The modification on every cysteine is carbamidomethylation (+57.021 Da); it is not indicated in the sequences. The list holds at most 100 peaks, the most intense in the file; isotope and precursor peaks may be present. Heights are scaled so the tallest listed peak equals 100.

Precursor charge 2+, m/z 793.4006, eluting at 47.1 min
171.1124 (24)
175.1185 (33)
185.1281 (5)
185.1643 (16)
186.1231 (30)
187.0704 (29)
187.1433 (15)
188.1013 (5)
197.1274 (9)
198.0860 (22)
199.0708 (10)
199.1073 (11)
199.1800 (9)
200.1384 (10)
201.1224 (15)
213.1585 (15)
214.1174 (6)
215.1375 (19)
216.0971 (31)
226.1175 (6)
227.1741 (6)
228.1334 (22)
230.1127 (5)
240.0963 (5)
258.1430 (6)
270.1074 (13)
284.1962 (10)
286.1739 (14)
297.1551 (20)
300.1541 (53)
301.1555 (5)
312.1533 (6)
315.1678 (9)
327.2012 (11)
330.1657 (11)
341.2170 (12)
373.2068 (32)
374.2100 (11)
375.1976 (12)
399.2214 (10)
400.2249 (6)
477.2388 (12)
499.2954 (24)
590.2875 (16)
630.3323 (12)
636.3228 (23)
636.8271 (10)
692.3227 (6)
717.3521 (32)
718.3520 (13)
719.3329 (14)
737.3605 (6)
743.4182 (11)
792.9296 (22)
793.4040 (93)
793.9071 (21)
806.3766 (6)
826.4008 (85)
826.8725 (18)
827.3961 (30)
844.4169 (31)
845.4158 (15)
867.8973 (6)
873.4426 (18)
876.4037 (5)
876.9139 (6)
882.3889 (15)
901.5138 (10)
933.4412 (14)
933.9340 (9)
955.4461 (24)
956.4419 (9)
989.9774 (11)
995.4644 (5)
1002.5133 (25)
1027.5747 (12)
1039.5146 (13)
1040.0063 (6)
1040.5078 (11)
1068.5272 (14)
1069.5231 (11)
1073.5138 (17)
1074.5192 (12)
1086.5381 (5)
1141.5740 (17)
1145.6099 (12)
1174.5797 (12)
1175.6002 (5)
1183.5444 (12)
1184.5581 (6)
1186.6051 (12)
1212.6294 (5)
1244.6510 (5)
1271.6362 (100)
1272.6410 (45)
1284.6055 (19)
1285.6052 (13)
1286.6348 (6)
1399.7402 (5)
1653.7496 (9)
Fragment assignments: 175.12 -> y1 +R, 499.30 -> y5, 630.33 -> y6 +M, 743.42 -> y7 +L, 1174.58 -> y12, 1271.64 -> y13 +P, 636.32 -> y13^2, 216.10 -> b2 +NT, 315.17 -> b3 +V, 399.22 -> y8-NH3^2, 198.09 -> b2-H2O, 199.07 -> b2-NH3, 297.16 -> b3-H2O, 188.10 -> a2, 793.40 -> precursor^2, 228.13 -> GGI internal, 270.11 -> PGD internal, 373.21 -> TSAL internal, 374.21 -> TSAL internal 13C, 636.83 -> y13^2 13C, 793.91 -> precursor^2 13C, 1272.64 -> y13 13C
Likeliest peptide: NTVPGDTSALMPGGIR, probability 99%
Mods: none | Calculated mass: 1584.7930 Da | Share of listed intensity explained: 35% | Bond coverage: 7 of 15 | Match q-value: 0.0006 | From protein: Serine hydroxymethyltransferase (PTTT1_LOCUS3759, A0A8J9SY72) | Residues: 261-276 | Taxon: Phaeodactylum tricornutum | Order not shown by the fragments: N1-T2, G5-A9, P12-I15

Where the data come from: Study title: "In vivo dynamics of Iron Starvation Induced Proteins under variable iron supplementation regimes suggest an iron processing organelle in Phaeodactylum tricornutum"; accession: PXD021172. Source species: Phaeodactylum tricornutum. Sample conditions: material: cells. The proteins were cleaved with trypsin. Spectrometer: Q Exactive Plus.